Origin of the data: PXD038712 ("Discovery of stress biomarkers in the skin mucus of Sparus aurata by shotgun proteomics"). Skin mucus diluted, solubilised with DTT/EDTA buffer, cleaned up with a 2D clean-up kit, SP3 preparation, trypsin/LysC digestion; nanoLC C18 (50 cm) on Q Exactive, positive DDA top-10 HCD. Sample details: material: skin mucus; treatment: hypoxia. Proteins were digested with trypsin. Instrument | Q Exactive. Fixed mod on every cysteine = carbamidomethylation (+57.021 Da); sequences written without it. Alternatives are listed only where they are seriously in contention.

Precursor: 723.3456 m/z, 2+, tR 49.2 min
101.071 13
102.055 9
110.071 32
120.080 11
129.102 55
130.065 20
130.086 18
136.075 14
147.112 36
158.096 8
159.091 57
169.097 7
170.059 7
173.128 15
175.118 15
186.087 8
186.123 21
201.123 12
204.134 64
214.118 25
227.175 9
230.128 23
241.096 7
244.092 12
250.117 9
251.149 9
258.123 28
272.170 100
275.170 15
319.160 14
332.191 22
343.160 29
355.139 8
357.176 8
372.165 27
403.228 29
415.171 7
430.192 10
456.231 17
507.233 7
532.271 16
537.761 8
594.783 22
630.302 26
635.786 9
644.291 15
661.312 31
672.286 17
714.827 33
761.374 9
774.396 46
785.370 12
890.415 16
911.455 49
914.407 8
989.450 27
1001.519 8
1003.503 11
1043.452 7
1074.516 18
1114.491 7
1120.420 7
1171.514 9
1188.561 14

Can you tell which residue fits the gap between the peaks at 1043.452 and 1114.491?
The spacing of 71.039 matches alanine (A), whose residue mass is 71.037.

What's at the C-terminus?
Lysine, K.

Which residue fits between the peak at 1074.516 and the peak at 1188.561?
The observed gap, 114.045, agrees with the residue mass of asparagine (N), 114.043.

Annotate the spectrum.
147.112: y1
204.134: y2
275.170: y3
332.191: y4
403.228: y5
532.271: y6
661.312: y7
774.396: y8
911.455: y9
456.231: y9++
1074.516: y10
537.761: y10++
1188.561: y11
594.783: y11++
630.302: y12++
258.123: b2
372.165: b3
672.286: b5
785.370: b6
914.407: b7
1043.452: b8
1114.491: b9
1171.514: b10
129.102: y1-H2O
130.086: y1-NH3
186.123: y2-H2O
644.291: y7-NH3
355.139: b3-NH3
230.128: a2
714.827: prec-NH3++
186.087: int. AN
251.149: int. HL
415.171: int. NYH
102.055: imm. E
110.071: imm. H
136.075: imm. Y
159.091: imm. W

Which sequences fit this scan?
WANYHLEEAGAGK
Estimated probability: 99%

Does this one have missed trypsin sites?
Zero.